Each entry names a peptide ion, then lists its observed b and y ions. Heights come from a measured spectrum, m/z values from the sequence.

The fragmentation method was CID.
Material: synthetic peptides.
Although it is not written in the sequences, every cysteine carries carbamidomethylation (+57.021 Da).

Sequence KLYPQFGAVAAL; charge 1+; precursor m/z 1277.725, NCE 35
373.245 20 y4
501.303 70 y6
630.361 50 b5
648.372 20 y7
777.429 140 b6
834.451 110 b7
873.483 460 y9
905.488 260 b8
1004.556 719 b9
1036.546 180 y10
1075.594 609 b10
1146.631 999 b11
1149.630 20 y11

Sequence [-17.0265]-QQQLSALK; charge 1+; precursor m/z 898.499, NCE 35
331.234 30 y3
368.156 390 b3
418.266 50 y4
481.241 320 b4
531.350 20 y5
568.273 50 b5
639.310 100 b6
659.409 10 y6
752.394 999 b7

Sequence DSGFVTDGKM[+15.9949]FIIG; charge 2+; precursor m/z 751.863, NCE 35
407.156 30 b4
506.225 70 b5
527.729 10 b10++
601.263 140 b11++
607.272 40 b6
657.805 999 b12++
714.347 879 b13++
722.299 30 b7
724.406 10 y6
781.428 30 y7
896.455 30 y8
907.416 10 b9
997.502 100 y9
1054.451 20 b10
1096.571 40 y10
1201.519 80 b11
1314.604 240 b12

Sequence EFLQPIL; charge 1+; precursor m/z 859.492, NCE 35
245.186 10 y2
277.118 60 b2
342.239 380 y3
390.202 80 b3
470.297 60 y4
518.261 599 b4
583.381 50 y5
615.314 200 b5
728.398 999 b6

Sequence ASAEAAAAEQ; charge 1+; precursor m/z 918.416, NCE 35
359.156 30 b4
418.193 50 y4
430.193 30 b5
501.230 50 b6
560.267 70 y6
572.267 250 b7
643.305 400 b8
760.347 60 y8
772.347 999 b9
847.379 90 y9

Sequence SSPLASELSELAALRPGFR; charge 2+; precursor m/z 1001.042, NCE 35
385.208 51 b4
456.245 68 b5
476.262 863 y4
500.806 102 y9++
543.277 17 b6
565.327 85 y10++
608.844 51 y11++
632.363 102 y5
665.385 660 y12++
672.320 135 b7
729.907 135 y13++
745.447 119 y6
763.415 68 b15++
773.423 288 y14++
785.404 119 b8
808.941 322 y15++
811.941 102 b16++
816.484 169 y7
840.452 85 b17++
865.483 339 y16++
872.436 119 b9
887.521 271 y8
914.010 999 y17++
957.526 440 y18++
1114.563 119 b11
1129.648 119 y10
1185.600 51 b12
1216.680 186 y11
1256.637 119 b13
1329.764 85 y12
1369.721 68 b14
1458.806 34 y13
1525.822 762 b15
1545.838 68 y14
1616.875 34 y15
1679.896 51 b17
1826.965 305 b18

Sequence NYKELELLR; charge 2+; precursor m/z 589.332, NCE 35
175.119 30 y1
278.114 80 b2
288.203 50 y2
389.193 90 b6++
401.287 180 y3
406.208 30 b3
450.779 689 y7++
530.330 210 y4
532.311 190 y8++
535.251 140 b4
643.414 500 y5
648.335 50 b5
772.456 999 y6
777.378 70 b6
890.462 30 b7
900.551 509 y7
1003.546 40 b8

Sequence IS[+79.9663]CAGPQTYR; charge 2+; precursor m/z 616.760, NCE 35
175.119 30 y1
281.090 60 b2
338.182 200 y2
439.230 390 y3
441.120 100 b3
476.719 180 y8++
512.157 290 b4
560.218 140 y9++
569.179 999 b5
664.341 529 y5
721.363 809 y6
792.400 280 y7
794.290 50 b7
895.338 30 b8
952.431 200 y8
1058.401 50 b9
1119.429 20 y9

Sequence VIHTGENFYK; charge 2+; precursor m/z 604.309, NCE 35
310.176 10 y2
350.219 100 b3
451.266 40 b4
498.233 999 y8++
554.775 70 y9++
571.287 30 y4
637.330 20 b6
700.330 20 y5
757.352 150 y6
858.399 260 y7
898.442 30 b8
995.458 130 y8
1061.505 40 b9

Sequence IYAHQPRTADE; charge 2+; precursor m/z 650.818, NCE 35
263.087 20 y2
277.155 40 b2
348.192 20 b3
477.225 380 y8++
484.259 40 b8++
485.251 220 b4
512.744 330 y9++
519.778 100 b9++
577.291 659 b10++
591.273 100 y5
594.276 460 y10++
613.309 500 b5
688.326 999 y6
816.385 350 y7
866.463 20 b7
953.444 150 y8
1024.481 190 y9